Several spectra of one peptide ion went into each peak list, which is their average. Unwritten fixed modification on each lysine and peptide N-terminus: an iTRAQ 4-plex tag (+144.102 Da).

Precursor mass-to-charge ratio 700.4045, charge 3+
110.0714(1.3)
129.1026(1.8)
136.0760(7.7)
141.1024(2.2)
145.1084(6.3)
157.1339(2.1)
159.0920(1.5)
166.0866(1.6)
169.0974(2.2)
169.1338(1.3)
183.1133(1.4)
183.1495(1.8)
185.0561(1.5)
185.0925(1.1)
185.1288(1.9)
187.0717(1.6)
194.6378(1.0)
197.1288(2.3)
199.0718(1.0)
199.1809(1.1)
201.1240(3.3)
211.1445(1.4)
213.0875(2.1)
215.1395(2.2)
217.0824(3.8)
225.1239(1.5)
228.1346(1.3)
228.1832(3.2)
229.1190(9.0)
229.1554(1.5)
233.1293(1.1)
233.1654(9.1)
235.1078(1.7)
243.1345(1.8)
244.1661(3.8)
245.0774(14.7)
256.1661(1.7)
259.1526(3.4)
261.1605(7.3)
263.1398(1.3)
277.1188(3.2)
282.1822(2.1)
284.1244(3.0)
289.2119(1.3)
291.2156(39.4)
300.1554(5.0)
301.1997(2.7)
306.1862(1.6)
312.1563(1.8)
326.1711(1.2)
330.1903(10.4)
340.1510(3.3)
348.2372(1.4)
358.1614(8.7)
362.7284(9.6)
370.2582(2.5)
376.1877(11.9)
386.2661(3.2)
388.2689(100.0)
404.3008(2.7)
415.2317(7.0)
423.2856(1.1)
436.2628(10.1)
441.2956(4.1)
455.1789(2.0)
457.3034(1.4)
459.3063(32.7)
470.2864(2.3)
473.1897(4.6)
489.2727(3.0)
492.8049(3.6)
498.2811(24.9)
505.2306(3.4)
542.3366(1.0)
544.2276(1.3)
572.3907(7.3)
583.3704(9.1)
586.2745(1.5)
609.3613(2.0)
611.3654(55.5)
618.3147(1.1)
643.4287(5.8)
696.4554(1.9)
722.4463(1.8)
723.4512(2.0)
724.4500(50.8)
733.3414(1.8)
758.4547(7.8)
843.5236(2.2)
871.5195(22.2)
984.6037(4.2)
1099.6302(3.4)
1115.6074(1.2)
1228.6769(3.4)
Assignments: 291.2156: y1 | 388.2689: y2 | 194.6378: y2++ | 459.3063: y3 | 572.3907: y4 | 643.4287: y5 | 758.4547: y6 | 1115.6074: y9 | 259.1526: b1 | 330.1903: b2 | 498.2811: b4 | 611.3654: b5 | 724.4500: b6 | 871.5195: b7 | 984.6037: b8 | 1099.6302: b9 | 1228.6769: b10 | 370.2582: y2-H2O | 441.2956: y3-H2O | 470.2864: a4 | 583.3704: a5 | 696.4554: a6 | 843.5236: a7 | 141.1024: AP-CO internal | 157.1339: AI-CO internal | 169.0974: AP internal | 185.1288: AI internal | 187.0717: DA internal | 201.1240: ID-CO internal | 215.1395: EL-CO internal | 217.0824: DE-CO internal | 225.1239: EL-H2O internal | 229.1190: ID internal | 233.1654: IF-CO internal | 243.1345: EL internal | 245.0774: DE internal | 256.1661: AIA internal | 261.1605: IF internal | 282.1822: PAI internal | 300.1554: LDA internal | 340.1510: IDE-H2O internal | 358.1614: IDE internal | 376.1877: FID internal | 473.1897: DELD internal | 489.2727: IFID internal | 505.2306: FIDE internal | 542.3366: PAIIF internal | 145.1084: cleaved tag
Hits:
#1 NAPAIIFIDELDAIAPK	0.99
Formula: C92[13C]6H159N21[15N]2O27; Matched intensity: 82%; Backbone bonds with an ion: 15 of 16

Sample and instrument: Species sampled: Plasmodium falciparum. The peptide ions were fragmented by HCD.